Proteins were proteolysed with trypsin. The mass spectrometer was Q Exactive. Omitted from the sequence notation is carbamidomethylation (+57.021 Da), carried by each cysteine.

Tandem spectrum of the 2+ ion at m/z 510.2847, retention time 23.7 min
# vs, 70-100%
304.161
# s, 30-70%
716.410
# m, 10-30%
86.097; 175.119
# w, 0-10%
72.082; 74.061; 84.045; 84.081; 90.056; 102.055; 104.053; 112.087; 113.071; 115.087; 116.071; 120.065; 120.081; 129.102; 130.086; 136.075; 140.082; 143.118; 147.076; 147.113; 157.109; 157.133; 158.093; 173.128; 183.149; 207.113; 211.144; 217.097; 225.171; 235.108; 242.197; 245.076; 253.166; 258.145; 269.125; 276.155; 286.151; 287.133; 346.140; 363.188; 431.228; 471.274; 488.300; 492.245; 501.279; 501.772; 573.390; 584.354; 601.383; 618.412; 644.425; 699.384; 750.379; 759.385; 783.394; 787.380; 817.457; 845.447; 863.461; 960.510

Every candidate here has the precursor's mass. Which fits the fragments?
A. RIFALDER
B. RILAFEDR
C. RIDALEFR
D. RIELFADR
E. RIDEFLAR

Answer: A
The counts of b and y ions that match are 8 for A, 5 for B, 4 for C, 4 for D and 4 for E.

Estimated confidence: high, 99%
Explained peaks: 175.119 [y1], 304.161 [y2], 750.379 [y6], 863.461 [y7], 488.300 [b4], 601.383 [b5], 716.410 [b6], 845.447 [b7], 157.109 [y1-H2O], 158.093 [y1-NH3], 286.151 [y2-H2O], 287.133 [y2-NH3], 253.166 [b2-NH3], 471.274 [b4-NH3], 584.354 [b5-NH3], 699.384 [b6-NH3], 242.197 [a2], 573.390 [a5], 817.457 [a7], 501.279 [parent-H2O++], 501.772 [parent-NH3++], 245.076 [int. DE], 84.045 [immonium E-H2O], 86.097 [immonium L/I], 102.055 [immonium E], 112.087 [immonium R-NH3], 120.081 [immonium F]